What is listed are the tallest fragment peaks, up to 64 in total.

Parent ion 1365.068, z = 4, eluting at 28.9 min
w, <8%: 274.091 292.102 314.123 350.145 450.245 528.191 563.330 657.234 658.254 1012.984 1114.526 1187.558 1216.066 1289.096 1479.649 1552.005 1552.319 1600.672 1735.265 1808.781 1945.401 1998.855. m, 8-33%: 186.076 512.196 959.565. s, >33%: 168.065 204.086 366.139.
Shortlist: no peptide assigned

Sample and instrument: Digestion: trypsin. MS/MS fragmentation: HCD.